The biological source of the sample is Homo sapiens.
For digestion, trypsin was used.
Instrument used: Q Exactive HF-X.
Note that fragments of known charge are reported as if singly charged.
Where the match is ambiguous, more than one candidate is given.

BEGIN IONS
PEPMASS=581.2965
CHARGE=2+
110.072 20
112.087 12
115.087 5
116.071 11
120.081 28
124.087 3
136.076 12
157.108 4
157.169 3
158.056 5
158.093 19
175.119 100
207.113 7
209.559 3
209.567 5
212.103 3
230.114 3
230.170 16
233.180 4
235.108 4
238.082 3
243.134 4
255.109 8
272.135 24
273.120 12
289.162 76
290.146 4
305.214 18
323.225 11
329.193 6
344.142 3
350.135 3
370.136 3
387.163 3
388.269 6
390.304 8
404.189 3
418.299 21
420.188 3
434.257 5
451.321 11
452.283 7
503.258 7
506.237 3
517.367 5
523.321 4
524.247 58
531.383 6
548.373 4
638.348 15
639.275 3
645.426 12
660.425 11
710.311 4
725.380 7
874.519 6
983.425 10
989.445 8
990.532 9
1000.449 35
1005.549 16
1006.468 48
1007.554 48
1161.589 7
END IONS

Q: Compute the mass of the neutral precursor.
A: That works out to 1160.578 Da: (m/z − 1.00728) × 2.

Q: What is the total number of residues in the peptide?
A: Its length is 7 residues.

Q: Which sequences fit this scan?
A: [TMTpro]-FADSFDR
Probability: 0.99
Other contenders: none close

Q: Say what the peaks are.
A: 175.119 y1 | 290.146 y2 | 524.247 y4 | 639.275 y5 | 710.311 y6 | 452.283 b1 | 523.321 b2 | 638.348 b3 | 725.380 b4 | 157.108 y1-H2O | 158.093 y1-NH3 | 272.135 y2-H2O | 273.120 y2-NH3 | 420.188 y3-NH3 | 506.237 y4-H2O | 1161.589 precursor | 350.135 int. DSF | 112.087 R-NH3 immonium | 120.081 F immonium | 305.214 intact tag

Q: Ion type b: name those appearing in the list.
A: b1, b2, b3 and b4.

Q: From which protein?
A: Calnexin (CANX, P27824), residues 71 to 77.

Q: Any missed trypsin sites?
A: It has none.

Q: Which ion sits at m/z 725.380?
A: The m/z 725.380 peak is b4, meaning the first 4 residues (FADS), charge 1+.